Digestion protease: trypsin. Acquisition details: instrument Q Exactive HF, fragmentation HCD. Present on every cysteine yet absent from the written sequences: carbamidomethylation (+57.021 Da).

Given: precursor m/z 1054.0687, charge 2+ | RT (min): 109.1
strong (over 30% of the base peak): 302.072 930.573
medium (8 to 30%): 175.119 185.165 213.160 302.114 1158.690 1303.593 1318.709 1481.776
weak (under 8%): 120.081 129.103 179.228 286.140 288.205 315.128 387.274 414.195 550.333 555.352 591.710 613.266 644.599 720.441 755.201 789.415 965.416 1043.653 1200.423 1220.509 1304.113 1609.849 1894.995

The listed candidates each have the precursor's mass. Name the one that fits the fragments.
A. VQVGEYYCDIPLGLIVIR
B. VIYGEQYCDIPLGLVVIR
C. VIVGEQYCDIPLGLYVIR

C, peptide VIVGEQYCDIPLGLYVIR.

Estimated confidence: 99%
Identified fragments:
175.119 → y1+
185.165 → a2+
213.160 → b2+
286.140 → VGE internal
288.205 → y2+
315.128 → GEQ internal
387.274 → y3+
550.333 → y4+
720.441 → y6+
789.415 → b7+
930.573 → y8+
1043.653 → y9+
1158.690 → y10+
1318.709 → y11+
1481.776 → y12+
1609.849 → y13+
1894.995 → y16+